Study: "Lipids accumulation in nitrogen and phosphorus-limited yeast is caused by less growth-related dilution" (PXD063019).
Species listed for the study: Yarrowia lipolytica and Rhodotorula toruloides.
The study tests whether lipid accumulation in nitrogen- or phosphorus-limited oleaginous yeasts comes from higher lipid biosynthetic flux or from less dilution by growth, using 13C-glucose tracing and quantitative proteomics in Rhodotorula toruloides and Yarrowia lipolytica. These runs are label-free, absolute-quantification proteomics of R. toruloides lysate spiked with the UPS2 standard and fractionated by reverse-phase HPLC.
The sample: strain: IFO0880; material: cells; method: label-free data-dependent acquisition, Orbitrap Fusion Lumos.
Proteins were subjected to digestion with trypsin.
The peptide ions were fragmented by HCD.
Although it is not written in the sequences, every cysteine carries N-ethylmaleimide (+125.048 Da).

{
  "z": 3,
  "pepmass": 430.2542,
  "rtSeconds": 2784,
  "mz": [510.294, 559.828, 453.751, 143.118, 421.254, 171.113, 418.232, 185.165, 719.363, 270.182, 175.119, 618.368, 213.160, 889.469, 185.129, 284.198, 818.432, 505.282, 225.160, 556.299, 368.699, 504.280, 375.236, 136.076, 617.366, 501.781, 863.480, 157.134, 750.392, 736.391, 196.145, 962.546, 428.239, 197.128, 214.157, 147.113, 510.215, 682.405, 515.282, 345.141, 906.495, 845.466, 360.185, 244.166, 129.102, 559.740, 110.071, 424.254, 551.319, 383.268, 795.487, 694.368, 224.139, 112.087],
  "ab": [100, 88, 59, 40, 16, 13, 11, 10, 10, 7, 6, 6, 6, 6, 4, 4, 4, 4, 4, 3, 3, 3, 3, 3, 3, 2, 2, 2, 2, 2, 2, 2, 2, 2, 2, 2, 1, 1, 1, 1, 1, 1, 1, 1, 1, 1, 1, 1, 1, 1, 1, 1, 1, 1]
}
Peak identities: 175.119 = y1 +R | 736.391 = y5 | 368.699 = y5²⁺ | 418.232 = y6²⁺ +V | 906.495 = y7 +A | 453.751 = y7²⁺ | 510.294 = y8²⁺ +L | 559.828 = y9²⁺ +V | 171.113 = b2 +GL | 270.182 = b3 +V | 383.268 = b4 +L | 428.239 = y3-NH3 | 556.299 = y4-NH3 | 719.363 = y5-NH3 | 360.185 = y5-NH3²⁺ | 818.432 = y6-NH3 | 889.469 = y7-NH3 | 501.781 = y8-NH3²⁺ | 551.319 = y9-NH3²⁺ | 143.118 = a2 | 424.254 = parent-H2O³⁺ | 157.134 = LA-CO internal | 185.129 = LA internal | 185.165 = LV-CO internal | 213.160 = LV internal | 284.198 = VLA internal | 112.087 = immonium R-NH3 | 136.076 = immonium Y
Match: GLVLAVYQNRR - secure
PTMs: none
Molecular formula: C57H97N19O15
Calculated mass: 1287.7412 Da
Error: -0.3 ppm
Matched intensity: 86%
Backbone bonds with an ion: 6 of 10
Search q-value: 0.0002